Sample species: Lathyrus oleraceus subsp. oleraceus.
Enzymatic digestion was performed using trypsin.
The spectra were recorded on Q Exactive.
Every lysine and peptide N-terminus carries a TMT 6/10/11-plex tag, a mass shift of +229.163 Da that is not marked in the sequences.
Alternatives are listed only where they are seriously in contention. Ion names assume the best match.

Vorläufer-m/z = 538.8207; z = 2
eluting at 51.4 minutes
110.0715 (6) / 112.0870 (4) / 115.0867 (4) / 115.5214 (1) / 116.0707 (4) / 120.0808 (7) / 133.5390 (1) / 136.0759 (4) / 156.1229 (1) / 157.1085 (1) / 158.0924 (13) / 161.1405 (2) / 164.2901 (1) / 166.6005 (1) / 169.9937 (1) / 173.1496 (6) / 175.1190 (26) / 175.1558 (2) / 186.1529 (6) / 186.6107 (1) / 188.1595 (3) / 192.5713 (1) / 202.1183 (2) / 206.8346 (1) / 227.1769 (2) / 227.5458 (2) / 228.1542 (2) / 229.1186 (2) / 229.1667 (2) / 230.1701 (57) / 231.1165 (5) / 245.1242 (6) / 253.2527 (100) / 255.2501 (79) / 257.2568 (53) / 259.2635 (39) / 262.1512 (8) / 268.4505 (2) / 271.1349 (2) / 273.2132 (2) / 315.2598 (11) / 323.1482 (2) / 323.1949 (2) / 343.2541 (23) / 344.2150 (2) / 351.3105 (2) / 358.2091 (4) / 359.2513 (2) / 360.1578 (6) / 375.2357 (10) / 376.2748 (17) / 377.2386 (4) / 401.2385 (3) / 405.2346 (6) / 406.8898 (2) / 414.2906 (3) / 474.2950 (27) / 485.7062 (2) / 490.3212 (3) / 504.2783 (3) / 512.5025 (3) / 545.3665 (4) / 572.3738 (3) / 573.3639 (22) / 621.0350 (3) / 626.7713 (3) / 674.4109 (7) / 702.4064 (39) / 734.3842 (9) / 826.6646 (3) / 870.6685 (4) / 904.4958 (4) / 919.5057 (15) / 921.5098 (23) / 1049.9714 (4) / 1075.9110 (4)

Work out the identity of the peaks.
175.1190 -> y1 | 262.1512 -> y2 | 375.2357 -> y3 | 504.2783 -> y4 | 734.3842 -> y6 | 343.2541 -> b1 | 474.2950 -> b2 | 573.3639 -> b3 | 702.4064 -> b4 | 157.1085 -> y1-H2O | 158.0924 -> y1-NH3 | 245.1242 -> y2-NH3 | 358.2091 -> y3-NH3 | 315.2598 -> a1 | 545.3665 -> a3 | 674.4109 -> a4 | 360.1578 -> internal MVE | 112.0870 -> immonium R-NH3 | 230.1701 -> tag ion

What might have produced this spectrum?
LMVELSR
Estimated probability: 99%
Alternative assignments: n/a

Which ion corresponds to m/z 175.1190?
m/z 175.1190 is y1: the last residue (R), charge 1+.

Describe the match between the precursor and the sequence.
The expected m/z is 538.8204, making the error +0.5 ppm.